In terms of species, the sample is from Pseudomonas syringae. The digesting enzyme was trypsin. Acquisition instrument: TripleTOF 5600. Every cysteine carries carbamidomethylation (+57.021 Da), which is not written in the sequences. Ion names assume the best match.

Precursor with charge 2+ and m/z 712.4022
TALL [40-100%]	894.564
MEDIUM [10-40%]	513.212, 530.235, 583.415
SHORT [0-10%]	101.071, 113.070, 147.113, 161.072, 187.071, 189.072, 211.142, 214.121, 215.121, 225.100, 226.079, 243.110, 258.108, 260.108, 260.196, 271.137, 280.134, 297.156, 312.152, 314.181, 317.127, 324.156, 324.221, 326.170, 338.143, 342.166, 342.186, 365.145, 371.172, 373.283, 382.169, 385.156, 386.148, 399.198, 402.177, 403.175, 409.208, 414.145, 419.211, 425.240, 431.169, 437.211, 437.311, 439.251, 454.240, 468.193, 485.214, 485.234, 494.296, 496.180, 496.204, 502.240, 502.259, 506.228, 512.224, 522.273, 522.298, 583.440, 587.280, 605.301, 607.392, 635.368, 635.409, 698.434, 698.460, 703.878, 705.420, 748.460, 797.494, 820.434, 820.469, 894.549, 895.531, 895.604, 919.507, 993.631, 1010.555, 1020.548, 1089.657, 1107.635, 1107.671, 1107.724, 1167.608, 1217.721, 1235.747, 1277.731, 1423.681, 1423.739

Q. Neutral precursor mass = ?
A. The expression (m/z − 1.00728) × 2 evaluates to 1422.790 Da.

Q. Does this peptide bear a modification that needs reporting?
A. No modifications to list.

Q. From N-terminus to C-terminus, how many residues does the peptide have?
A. Residues: 13.

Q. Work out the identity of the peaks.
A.
* 147.113 = y1
* 260.196 = y2
* 373.283 = y3
* 583.415 = y5
* 698.434 = y6
* 894.564 = y8
* 993.631 = y9
* 1107.671 = y10
* 1235.747 = y11
* 189.072 = b2
* 317.127 = b3
* 431.169 = b4
* 530.235 = b5
* 1089.657 = y10-H2O
* 1217.721 = y11-H2O
* 414.145 = b4-NH3
* 512.224 = b5-H2O
* 513.212 = b5-NH3
* 161.072 = a2
* 403.175 = a4
* 502.240 = a5
* 703.878 = prec-NH3(2+)
* 211.142 = PI internal
* 243.110 = QN internal
* 260.108 = MQ internal
* 312.152 = PVD internal
* 326.170 = DPI internal
* 409.208 = PVDP internal
* 425.240 = VDPI internal
* 437.311 = PILI internal
* 439.251 = DPIL internal
* 101.071 = Q immonium

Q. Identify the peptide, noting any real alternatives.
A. GMQNVPVDPILIK (0.99)

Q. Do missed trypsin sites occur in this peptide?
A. None were missed.